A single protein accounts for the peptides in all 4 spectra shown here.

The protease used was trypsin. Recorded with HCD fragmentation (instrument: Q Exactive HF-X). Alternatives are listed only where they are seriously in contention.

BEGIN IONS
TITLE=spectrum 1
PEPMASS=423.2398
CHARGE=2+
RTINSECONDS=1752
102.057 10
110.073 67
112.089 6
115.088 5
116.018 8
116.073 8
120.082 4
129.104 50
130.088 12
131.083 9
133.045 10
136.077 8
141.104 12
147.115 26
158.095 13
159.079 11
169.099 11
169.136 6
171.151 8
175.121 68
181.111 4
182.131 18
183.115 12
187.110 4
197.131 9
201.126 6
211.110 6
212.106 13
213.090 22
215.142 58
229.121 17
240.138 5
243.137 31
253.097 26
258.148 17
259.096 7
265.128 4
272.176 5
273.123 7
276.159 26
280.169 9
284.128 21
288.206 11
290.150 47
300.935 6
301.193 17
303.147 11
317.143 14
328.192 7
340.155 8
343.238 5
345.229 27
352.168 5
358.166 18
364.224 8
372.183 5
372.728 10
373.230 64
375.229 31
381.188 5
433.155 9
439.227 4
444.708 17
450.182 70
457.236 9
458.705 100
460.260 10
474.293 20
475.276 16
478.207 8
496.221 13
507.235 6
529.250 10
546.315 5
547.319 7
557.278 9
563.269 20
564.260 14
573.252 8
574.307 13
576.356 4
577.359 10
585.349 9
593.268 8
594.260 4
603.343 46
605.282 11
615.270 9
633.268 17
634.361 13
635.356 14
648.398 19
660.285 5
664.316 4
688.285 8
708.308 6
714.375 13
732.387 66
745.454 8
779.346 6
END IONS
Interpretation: IEEVVEK
Chance of being right: 99%
What each peak is:
| m/z | ion |
|---|---|
| 147.115 | y1 |
| 276.159 | y2 |
| 375.229 | y3 |
| 603.343 | y5 |
| 732.387 | y6 |
| 243.137 | b2 |
| 372.183 | b3 |
| 129.104 | y1-18 |
| 130.088 | y1-17 |
| 258.148 | y2-18 |
| 714.375 | y6-18 |
| 215.142 | a2 |
| 328.192 | internal EVV |
| 340.155 | internal EEV-18 |
| 358.166 | internal EEV |
| 457.236 | internal EEVV |
| 102.057 | imm. E |

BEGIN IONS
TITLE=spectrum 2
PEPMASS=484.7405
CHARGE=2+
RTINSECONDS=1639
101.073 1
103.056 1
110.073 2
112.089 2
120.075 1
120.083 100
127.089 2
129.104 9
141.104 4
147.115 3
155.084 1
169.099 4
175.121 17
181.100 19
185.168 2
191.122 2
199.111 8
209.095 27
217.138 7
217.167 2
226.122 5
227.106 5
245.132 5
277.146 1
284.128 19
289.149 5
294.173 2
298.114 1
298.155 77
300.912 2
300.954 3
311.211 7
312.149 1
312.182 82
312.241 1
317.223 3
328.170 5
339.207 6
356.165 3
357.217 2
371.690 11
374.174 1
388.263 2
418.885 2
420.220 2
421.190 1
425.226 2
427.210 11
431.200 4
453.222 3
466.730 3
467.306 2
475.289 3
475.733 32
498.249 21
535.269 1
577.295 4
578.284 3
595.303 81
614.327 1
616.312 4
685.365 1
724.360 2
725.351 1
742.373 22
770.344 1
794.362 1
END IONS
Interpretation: EPFPADHR
Chance of being right: 99%
What each peak is:
| m/z | ion |
|---|---|
| 175.121 | y1 |
| 312.182 | y2 |
| 427.210 | y3 |
| 498.249 | y4 |
| 595.303 | y5 |
| 298.155 | y5^2 |
| 742.373 | y6 |
| 371.690 | y6^2 |
| 420.220 | y7^2 |
| 227.106 | b2 |
| 374.174 | b3 |
| 794.362 | b7 |
| 294.173 | y2-18 |
| 577.295 | y5-18 |
| 289.149 | y5-18^2 |
| 724.360 | y6-18 |
| 725.351 | y6-17 |
| 209.095 | b2-18 |
| 356.165 | b3-18 |
| 453.222 | b4-18 |
| 199.111 | a2 |
| 475.733 | parent-18^2 |
| 141.104 | internal PA-28 |
| 169.099 | internal PA |
| 217.138 | internal PF-28 |
| 245.132 | internal PF |
| 284.128 | internal PAD |
| 421.190 | internal PADH |
| 431.200 | internal FPAD |
| 110.073 | imm. H |
| 112.089 | imm. R-17 |
| 120.083 | imm. F |

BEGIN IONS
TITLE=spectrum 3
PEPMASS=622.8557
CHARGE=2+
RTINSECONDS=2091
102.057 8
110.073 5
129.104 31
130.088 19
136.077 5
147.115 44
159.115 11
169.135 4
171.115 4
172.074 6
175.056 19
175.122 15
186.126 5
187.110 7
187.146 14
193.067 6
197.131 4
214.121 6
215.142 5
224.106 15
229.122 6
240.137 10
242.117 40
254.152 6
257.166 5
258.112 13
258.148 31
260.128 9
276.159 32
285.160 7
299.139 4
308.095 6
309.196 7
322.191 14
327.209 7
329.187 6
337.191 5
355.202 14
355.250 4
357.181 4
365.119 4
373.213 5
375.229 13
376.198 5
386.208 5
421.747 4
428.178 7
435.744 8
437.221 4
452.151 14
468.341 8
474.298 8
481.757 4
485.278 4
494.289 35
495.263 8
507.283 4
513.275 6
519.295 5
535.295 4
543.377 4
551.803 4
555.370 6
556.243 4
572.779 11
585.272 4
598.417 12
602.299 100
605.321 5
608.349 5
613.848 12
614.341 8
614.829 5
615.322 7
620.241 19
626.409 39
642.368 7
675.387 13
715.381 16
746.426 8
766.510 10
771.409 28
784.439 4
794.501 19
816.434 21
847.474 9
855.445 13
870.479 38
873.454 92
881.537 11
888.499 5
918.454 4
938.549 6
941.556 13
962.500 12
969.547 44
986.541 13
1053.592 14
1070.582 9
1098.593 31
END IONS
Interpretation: SVGRIEEVVEK
Chance of being right: 99%
What each peak is:
| m/z | ion |
|---|---|
| 147.115 | y1 |
| 276.159 | y2 |
| 375.229 | y3 |
| 474.298 | y4 |
| 187.110 | b2 |
| 257.166 | b5^2 |
| 642.368 | b6 |
| 771.409 | b7 |
| 386.208 | b7^2 |
| 870.479 | b8 |
| 435.744 | b8^2 |
| 969.547 | b9 |
| 485.278 | b9^2 |
| 1098.593 | b10 |
| 129.104 | y1-18 |
| 130.088 | y1-17 |
| 258.148 | y2-18 |
| 159.115 | a2 |
| 941.556 | a9 |
| 613.848 | parent-18^2 |
| 614.341 | parent-17^2 |
| 102.057 | imm. E |

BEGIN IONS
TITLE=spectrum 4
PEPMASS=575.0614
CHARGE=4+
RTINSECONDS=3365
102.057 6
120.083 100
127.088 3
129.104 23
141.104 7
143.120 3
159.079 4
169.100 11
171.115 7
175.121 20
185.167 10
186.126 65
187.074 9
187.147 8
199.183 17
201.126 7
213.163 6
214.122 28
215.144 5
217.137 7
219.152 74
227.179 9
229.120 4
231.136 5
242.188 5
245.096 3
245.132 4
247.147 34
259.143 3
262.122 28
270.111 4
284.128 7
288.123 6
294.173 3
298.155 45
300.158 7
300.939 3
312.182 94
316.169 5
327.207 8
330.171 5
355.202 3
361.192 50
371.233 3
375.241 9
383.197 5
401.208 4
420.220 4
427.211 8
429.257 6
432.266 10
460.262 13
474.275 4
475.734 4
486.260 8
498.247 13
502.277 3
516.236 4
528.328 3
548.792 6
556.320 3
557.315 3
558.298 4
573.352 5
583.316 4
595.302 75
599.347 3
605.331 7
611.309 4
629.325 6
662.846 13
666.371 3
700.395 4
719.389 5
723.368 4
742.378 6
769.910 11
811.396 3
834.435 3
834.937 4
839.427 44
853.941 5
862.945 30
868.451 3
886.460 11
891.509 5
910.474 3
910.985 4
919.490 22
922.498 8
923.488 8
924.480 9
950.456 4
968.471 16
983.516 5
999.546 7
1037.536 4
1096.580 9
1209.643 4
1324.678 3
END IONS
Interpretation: VFNVLGETIDLKEPFPADHR
Chance of being right: 99%
What each peak is:
| m/z | ion |
|---|---|
| 175.121 | y1 |
| 312.182 | y2 |
| 427.211 | y3 |
| 498.247 | y4 |
| 595.302 | y5 |
| 298.155 | y5^2 |
| 742.378 | y6 |
| 839.427 | y7 |
| 420.220 | y7^2 |
| 968.471 | y8 |
| 548.792 | y9^2 |
| 605.331 | y10^2 |
| 1324.678 | y11 |
| 662.846 | y11^2 |
| 719.389 | y12^2 |
| 769.910 | y13^2 |
| 834.435 | y14^2 |
| 862.945 | y15^2 |
| 919.490 | y16^2 |
| 247.147 | b2 |
| 361.192 | b3 |
| 460.262 | b4 |
| 573.352 | b5 |
| 294.173 | y2-18 |
| 950.456 | y8-18 |
| 475.734 | y8-18^2 |
| 853.941 | y15-18^2 |
| 556.320 | b5-17 |
| 219.152 | a2 |
| 432.266 | a4 |
| 141.104 | internal PA-28 |
| 143.120 | internal LG-28 |
| 159.079 | internal GE-28 |
| 169.100 | internal PA |
| 171.115 | internal LG |
| 185.167 | internal VL-28 |
| 186.126 | internal NV-28 |
| 187.074 | internal GE |
| 187.147 | internal TI-28 |
| 201.126 | internal ID-28 |
| 213.163 | internal VL |
| 214.122 | internal NV |
| 215.144 | internal TI |
| 217.137 | internal PF-28 |
| 229.120 | internal ID |
| 242.188 | internal LK |
| 245.132 | internal PF |
| 262.122 | internal FN |
| 270.111 | internal GET-18 |
| 284.128 | internal PAD |
| 288.123 | internal GET |
| 300.158 | internal LGE |
| 316.169 | internal FPA |
| 327.207 | internal NVL |
| 330.171 | internal TID |
| 355.202 | internal KEP |
| 371.233 | internal LKE |
| 401.208 | internal LGET |
| 474.275 | internal FNVL |
| 486.260 | internal DLKE |
| 502.277 | internal KEPF |
| 102.057 | imm. E |
| 120.083 | imm. F |
| 834.937 | y14^2 iso1 |

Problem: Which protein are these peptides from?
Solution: ATP synthase subunit beta (atpD, A0AAW8R8P2, Carnobacterium divergens).

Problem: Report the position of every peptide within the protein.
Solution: VFNVLGETIDLKEPFPADHR (99-118), EPFPADHR (111-118), SVGRIEEVVEK (459-469), IEEVVEK (463-469).

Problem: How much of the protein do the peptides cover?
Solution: The peptides cover 31 of the 476 residues, i.e. 7%.